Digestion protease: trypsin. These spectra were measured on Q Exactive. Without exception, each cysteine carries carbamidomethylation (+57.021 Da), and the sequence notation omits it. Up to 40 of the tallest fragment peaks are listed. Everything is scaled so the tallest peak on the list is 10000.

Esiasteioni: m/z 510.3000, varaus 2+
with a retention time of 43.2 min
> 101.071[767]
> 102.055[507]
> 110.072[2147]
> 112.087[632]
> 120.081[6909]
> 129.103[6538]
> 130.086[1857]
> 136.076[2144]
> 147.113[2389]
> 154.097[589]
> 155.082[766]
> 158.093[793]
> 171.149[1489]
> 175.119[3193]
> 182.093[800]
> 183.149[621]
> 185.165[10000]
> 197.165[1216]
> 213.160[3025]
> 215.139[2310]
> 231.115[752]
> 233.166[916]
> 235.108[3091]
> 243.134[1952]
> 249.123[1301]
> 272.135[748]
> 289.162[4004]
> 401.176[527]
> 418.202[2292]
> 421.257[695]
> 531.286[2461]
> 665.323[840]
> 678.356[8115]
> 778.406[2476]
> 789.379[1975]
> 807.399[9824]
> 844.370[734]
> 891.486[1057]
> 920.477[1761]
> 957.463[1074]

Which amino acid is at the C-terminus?
Arginine (R).

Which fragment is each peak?
y1	175.119
y3	421.257
y5	665.323
y6	778.406
y7	891.486
y1-NH3	158.093
imm E	102.055
imm R-NH3	112.087
imm F	120.081

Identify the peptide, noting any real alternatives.
KLIEDVFR - secure

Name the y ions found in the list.
y1, y3, y5, y6 and y7.

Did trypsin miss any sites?
1, namely after K1.

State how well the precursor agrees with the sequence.
Calculation gives m/z 510.2978, hence an error of +4.2 ppm.